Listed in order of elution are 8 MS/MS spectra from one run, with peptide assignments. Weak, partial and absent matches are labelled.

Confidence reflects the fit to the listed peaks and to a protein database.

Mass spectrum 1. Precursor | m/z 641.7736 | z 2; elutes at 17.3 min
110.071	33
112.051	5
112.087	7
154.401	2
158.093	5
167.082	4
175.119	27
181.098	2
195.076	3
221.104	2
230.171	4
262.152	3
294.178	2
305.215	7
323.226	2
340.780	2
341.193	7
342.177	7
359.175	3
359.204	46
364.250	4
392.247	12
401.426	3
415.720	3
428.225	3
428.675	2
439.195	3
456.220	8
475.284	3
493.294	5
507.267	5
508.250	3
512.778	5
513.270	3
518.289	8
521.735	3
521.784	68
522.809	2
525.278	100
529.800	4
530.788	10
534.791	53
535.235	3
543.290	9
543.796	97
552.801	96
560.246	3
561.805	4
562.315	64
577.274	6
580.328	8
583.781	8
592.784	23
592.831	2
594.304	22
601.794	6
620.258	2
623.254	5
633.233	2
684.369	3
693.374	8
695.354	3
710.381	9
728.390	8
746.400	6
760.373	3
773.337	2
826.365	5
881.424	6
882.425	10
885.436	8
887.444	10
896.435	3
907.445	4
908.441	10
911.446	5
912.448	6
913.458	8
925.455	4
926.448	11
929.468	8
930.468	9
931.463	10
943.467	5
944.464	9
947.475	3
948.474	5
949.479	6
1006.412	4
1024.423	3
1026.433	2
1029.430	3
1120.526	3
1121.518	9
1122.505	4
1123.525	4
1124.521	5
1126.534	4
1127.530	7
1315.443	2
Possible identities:
#1 [TMTpro]-STS[Phospho]PS[Phospho]PSR - 99%
Calculated monoisotopic mass: 1281.5328 Da
Peak annotations:
112.087	imm R-17
158.093	y1-17
175.119	y1
262.152	y2
305.215	whole tag
341.193	y3-18
342.177	y3-17
359.204	y3
364.250	a1
392.247	b1
428.225	y4-98
475.284	b2-18
493.294	b2
525.278	y5-98
562.315	b3-98
592.784	precursor-98^2
623.254	y5
826.365	b5-98

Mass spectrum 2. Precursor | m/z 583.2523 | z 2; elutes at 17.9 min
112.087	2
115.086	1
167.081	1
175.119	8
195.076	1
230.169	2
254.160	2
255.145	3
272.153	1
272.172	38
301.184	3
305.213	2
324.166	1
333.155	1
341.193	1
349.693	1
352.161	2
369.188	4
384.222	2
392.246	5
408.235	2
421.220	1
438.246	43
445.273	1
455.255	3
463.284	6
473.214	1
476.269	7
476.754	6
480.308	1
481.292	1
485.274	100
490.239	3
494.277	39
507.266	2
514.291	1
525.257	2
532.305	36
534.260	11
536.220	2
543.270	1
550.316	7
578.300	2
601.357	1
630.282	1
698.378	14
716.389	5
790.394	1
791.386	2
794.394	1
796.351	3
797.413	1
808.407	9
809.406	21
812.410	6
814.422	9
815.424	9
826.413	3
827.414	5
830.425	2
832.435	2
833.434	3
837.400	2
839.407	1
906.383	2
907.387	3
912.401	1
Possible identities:
#1 [TMTpro]-SAS[Phospho]PS[Phospho]PR - 99%
Calculated monoisotopic mass: 1164.4902 Da
Peak annotations:
112.087	imm R-17
175.119	y1
254.160	y2-18
255.145	y2-17
272.172	y2
305.213	whole tag
341.193	y3-98
392.246	b1
438.246	y4-98
445.273	b2-18
463.284	b2
532.305	b3-98
534.260	precursor-98^2
536.220	y4
630.282	b3
796.351	b5-98

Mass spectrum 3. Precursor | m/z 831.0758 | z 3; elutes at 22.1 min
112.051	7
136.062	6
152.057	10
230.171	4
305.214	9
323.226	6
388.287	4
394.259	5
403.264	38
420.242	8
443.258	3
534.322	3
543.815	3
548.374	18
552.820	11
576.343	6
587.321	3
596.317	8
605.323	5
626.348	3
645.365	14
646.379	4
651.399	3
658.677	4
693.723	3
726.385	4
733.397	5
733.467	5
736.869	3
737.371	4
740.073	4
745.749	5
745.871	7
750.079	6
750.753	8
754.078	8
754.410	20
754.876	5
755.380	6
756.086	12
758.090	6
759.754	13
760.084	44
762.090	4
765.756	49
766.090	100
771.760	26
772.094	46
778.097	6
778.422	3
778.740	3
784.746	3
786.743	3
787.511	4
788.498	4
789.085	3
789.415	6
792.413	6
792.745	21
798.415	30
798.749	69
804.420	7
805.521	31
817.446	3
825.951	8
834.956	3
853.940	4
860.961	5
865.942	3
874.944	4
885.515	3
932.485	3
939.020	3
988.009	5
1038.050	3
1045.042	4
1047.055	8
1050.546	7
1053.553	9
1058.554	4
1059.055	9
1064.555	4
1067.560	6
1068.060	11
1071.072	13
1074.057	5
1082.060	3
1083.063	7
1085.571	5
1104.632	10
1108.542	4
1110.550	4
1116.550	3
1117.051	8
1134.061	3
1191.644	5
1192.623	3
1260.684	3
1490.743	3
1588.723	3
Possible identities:
#1 [TMTpro]-DRS[Phospho]PHRSS[Phospho]PSDTRPK[TMTpro] - 70%
#2 [TMTpro]-DRS[Phospho]PHRS[Phospho]SPSDTRPK[TMTpro] - 20%
#3 [TMTpro]-DRS[Phospho]PHRSSPS[Phospho]DTRPK[TMTpro] - 10%
Localization is not certain.
Protein's organism: Homo sapiens
Peak annotations for the leading candidate:
305.214	whole tag
394.259	y4-18^2
403.264	y4^2
420.242	b1
543.815	y7-18^2
548.374	y2
552.820	y7^2
576.343	b2
645.365	b3-98
787.511	y4-18
788.498	y4-17
798.415	precursor-98^3
798.749	precursor-98^3 13C
805.521	y4
825.951	y12-98^2
865.942	y12-18^2
874.944	y12^2
1104.632	y7
1260.684	y9-98
1588.723	b11-98

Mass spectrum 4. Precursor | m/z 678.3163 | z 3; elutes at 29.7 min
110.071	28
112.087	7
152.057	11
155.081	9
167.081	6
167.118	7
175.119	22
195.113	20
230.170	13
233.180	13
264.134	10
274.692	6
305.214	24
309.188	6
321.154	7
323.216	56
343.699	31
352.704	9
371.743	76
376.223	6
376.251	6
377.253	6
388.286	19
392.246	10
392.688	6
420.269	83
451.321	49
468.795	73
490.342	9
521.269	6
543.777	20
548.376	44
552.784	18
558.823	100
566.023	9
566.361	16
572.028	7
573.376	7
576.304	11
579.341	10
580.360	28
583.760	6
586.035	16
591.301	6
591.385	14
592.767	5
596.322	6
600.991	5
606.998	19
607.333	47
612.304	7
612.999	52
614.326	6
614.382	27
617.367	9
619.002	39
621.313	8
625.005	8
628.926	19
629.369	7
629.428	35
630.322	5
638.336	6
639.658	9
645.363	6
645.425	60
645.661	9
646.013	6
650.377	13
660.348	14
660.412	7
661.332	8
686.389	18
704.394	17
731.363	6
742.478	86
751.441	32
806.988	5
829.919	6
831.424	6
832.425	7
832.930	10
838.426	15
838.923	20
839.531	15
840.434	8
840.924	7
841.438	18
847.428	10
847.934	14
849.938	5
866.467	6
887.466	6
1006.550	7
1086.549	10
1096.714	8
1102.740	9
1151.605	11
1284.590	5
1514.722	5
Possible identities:
#1 [TMTpro]-SRS[Phospho]S[Phospho]PSTDHYK[TMTpro] - 60%
#2 [TMTpro]-SRS[Phospho]SPST[Phospho]DHYK[TMTpro] - 10%
#3 [TMTpro]-SRS[Phospho]SPS[Phospho]TDHYK[TMTpro] - 10%
Localization is not certain.
Protein's organism: Homo sapiens
Peak annotations for the leading candidate:
110.071	imm H
112.087	imm R-17
305.214	whole tag
309.188	b3-98^2
376.223	y3^2
392.246	b1
392.688	b4-98^2
451.321	y1
576.304	y7^2
592.767	b8-98^2
614.382	y2
617.367	b3-98
645.661	precursor-98^3
751.441	y3
866.467	y4
1151.605	y7

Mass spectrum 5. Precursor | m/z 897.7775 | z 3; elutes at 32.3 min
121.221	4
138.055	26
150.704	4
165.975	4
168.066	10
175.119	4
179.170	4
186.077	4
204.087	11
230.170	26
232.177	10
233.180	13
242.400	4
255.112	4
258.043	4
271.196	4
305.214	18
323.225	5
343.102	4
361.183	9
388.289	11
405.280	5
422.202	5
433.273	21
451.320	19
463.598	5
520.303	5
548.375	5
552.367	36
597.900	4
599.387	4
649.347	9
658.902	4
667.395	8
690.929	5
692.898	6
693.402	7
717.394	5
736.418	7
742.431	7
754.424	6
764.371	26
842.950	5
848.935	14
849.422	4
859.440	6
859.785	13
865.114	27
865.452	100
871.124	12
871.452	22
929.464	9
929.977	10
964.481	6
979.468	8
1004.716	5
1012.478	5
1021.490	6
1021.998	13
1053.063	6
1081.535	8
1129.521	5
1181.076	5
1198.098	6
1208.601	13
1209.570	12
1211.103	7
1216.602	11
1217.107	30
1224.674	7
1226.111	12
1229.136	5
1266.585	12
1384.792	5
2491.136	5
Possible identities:
#1 [TMTpro]-QSEDTNTES[Phospho]K[TMTpro]ESDTK[TMTpro] - 55%
#2 [TMTpro]-QSEDTNTESK[TMTpro]ES[Phospho]DTK[TMTpro] - 40%
Localization is not certain.
Protein's organism: Homo sapiens
Peak annotations for the leading candidate:
305.214	whole tag
405.280	a1
433.273	b1
451.320	y1
520.303	b2
552.367	y2
649.347	b3
667.395	y3
692.898	y7-98^2
693.402	y7-98^2 13C
736.418	y4-18
754.424	y4
764.371	b4
865.114	precursor-98^3
865.452	y5-18
964.481	y11^2
979.468	b6
1021.490	b13-98^2
1021.998	y12^2
1209.570	b8
1384.792	y7-98

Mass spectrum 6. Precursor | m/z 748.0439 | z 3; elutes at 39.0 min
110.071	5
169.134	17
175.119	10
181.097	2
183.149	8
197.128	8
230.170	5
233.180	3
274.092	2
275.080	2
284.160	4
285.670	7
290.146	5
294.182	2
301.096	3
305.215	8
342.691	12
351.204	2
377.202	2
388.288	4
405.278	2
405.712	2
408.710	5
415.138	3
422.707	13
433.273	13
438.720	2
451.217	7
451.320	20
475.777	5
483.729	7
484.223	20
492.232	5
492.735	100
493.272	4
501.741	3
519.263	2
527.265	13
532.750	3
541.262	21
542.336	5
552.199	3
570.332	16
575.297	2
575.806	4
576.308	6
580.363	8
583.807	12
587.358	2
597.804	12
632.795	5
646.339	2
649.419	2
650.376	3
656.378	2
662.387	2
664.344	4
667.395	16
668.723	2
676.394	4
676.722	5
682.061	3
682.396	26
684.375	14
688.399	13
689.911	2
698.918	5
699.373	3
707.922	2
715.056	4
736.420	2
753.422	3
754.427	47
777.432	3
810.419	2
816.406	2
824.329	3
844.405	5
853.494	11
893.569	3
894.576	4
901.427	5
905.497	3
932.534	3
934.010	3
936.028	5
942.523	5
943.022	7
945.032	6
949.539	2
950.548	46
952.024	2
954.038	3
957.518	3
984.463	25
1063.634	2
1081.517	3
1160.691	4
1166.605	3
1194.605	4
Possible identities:
#1 [TMTpro]-QHNC[Carbamidomethyl]GT[Phospho]PLPVSSEK[TMTpro] - 99%
Calculated monoisotopic mass: 2241.1110 Da; Protein's organism: Homo sapiens
Peak annotations:
110.071	imm H
169.134	PV-28 internal
197.128	PV internal
275.080	NC[Carbamidomethyl] internal
284.160	PVS internal
285.670	b2^2
305.215	whole tag
342.691	b3^2
405.278	a1
422.707	b4^2
433.273	b1
451.217	b5^2
451.320	y1
475.777	y6^2
492.735	b6-98^2
541.262	b7-98^2
542.336	a2
570.332	b2
580.363	y2
597.804	b8-98^2
656.378	a3
667.395	y3
684.375	b3
736.420	y4-18
754.427	y4
816.406	a4
844.405	b4
853.494	y5
901.427	b5
932.534	y6-18
950.548	y6
984.463	b6-98
1063.634	y7
1081.517	b7-98
1160.691	y8
1194.605	b8-98

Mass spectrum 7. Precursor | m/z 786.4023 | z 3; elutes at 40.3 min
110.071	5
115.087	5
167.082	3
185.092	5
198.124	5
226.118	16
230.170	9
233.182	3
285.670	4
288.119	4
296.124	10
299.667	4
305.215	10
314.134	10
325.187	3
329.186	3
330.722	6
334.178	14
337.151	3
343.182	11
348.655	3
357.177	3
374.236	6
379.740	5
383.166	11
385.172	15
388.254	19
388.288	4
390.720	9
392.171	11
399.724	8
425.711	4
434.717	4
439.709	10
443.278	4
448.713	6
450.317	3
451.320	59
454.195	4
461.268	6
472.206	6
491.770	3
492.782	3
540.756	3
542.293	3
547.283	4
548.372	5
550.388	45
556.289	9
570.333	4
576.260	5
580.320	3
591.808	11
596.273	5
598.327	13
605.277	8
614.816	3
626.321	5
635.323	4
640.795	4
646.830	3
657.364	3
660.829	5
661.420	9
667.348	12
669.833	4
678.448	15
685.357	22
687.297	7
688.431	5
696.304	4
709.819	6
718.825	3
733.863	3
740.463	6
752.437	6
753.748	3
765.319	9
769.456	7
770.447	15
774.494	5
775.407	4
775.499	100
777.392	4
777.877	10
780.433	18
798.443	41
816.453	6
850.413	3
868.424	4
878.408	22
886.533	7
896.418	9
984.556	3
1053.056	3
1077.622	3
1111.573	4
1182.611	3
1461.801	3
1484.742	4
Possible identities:
#1 [TMTpro]-S[Phospho]SHSLPSEASSQPQVK[TMTpro] - 85%
#2 [TMTpro]-SS[Phospho]HSLPSEASSQPQVK[TMTpro] - 10%
Localization is not certain.
Calculated monoisotopic mass: 2356.1921 Da; Protein's organism: Homo sapiens
Peak annotations for the leading candidate:
110.071	imm H
167.082	PS-18 internal
185.092	PS internal
198.124	QP-28 internal
226.118	QP internal
288.119	SEA internal
296.124	PSE-18 internal
299.667	b3-98^2
305.215	whole tag
314.134	PSE internal
325.187	PQV internal
343.182	b4-98^2
348.655	b3^2
379.740	y4-17^2
383.166	b4-18^2
385.172	PSEA internal
388.254	y4^2
392.171	b4^2
399.724	b5-98^2
439.709	b5-18^2
448.713	b5^2
451.320	y1
461.268	b2-98
472.206	PSEAS internal
491.770	b7-98^2
540.756	b7^2
550.388	y2
556.289	b8-98^2
591.808	b9-98^2
596.273	b8-18^2
598.327	b3-98
605.277	b8^2
635.323	b10-98^2
640.795	b9^2
661.420	y3-17
678.448	y3
685.357	b4-98
696.304	b3
718.825	b11-18^2
753.748	precursor-98^3
765.319	b4-18
775.499	y4
798.443	b5-98
868.424	a5
878.408	b5-18
886.533	y5-17
896.418	b5
1077.622	y7
1111.573	b8-98
1182.611	b9-98
1484.742	b12-98

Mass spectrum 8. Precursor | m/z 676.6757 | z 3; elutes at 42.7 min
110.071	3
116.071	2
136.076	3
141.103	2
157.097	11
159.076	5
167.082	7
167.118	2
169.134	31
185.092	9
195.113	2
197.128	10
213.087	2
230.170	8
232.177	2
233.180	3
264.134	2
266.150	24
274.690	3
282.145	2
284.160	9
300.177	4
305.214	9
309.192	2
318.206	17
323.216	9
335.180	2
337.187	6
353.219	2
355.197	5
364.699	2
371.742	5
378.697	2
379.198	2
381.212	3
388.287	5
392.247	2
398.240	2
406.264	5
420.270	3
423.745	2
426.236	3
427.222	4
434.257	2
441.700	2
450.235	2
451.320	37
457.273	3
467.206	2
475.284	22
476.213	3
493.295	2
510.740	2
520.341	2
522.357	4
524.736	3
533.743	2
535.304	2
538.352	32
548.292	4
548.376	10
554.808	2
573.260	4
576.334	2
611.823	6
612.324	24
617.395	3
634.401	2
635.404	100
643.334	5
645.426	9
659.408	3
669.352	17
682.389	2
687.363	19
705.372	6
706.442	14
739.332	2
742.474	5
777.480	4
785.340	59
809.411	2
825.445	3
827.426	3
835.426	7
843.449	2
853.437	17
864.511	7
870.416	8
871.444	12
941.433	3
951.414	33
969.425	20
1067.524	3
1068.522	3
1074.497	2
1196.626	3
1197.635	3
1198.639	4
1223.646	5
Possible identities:
#1 [TMTpro]-SSS[Phospho]PEAMDPPPPK[TMTpro] - 75%
#2 [TMTpro]-SS[Phospho]SPEAMDPPPPK[TMTpro] - 15%
Localization is not certain.
Protein's organism: Homo sapiens
Peak annotations for the leading candidate:
274.690	y2^2
305.214	whole tag
323.216	y3^2
371.742	y4^2
392.247	b1
420.270	y5^2
451.320	y1
548.376	y2
645.426	y3
742.474	y4

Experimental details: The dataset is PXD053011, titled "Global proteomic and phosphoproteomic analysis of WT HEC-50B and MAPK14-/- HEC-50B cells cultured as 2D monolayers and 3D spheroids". The sample under study is from Homo sapiens. Experimental condition: strain: HEC-50B; material: cells; time: 12 days culture; extract: phosphopeptides (Fe-NTA enrichment); mixed conditions: wild type and MAPK14 knockout, 2D monolayer and 3D spheroid; fraction: 2. Cleavage enzyme: trypsin. Instrument: Orbitrap Exploris 480 (fragmentation by HCD).